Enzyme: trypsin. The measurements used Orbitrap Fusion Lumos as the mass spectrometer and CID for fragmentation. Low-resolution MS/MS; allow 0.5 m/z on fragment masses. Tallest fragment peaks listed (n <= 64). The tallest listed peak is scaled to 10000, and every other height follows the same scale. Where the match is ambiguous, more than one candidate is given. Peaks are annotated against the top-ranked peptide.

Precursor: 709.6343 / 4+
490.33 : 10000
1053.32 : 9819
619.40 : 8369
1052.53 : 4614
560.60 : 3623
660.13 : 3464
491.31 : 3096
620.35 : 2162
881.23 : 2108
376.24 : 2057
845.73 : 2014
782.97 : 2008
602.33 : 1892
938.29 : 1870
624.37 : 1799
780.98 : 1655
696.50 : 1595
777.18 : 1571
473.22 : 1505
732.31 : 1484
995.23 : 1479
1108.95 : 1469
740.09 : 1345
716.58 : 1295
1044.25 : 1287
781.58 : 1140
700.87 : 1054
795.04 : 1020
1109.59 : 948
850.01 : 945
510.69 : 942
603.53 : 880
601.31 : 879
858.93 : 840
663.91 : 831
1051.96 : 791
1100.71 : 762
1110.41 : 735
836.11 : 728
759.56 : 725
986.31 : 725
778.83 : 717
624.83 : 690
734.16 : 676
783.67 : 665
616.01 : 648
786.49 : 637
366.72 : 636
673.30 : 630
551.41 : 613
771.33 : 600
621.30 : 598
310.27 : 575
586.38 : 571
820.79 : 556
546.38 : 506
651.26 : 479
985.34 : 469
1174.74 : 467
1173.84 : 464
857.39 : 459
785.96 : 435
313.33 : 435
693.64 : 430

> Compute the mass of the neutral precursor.
Subtract 1.00728 from the m/z and multiply the result by 4: 2834.508 Da.

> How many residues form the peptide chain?
21 amino acid residues.

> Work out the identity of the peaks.
ion	m/z
y3++	310.27
y4++	366.72
y1+	376.24
y2-NH3+	473.22
y2+	490.33
y2+ M+1	491.31
b7++	510.69
b8++	560.60
y3-H2O+	601.31
y3-NH3+	602.33
y3+	619.40
y3+ M+1	620.35
b9++	624.37
b10++	660.13
b11++	716.58
y4+	732.31
y11++	759.56
b12++	780.98
y12++	795.04
b13++	845.73
y13++	858.93
b14++	881.23
b15++	938.29
b16++	995.23
b17++	1052.53
b18++	1108.95
b19++	1173.84

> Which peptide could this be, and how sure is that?
LASYLDK(+229.16)VQALEEANNDLENK(+229.16) (99%)

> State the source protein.
Keratin, type I cytoskeletal 9 (KRT9, P35527, Homo sapiens), residues 164 to 184.

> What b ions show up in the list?
b7, b8, b9, b10, b11, b12, b13, b14, b15, b16, b17, b18 and b19.

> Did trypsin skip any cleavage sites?
1, located after K7.

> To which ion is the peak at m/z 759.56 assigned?
The peak at m/z 759.56 comes from y11++, that is, the last 11 residues (LEEANNDLENK), charge 2+.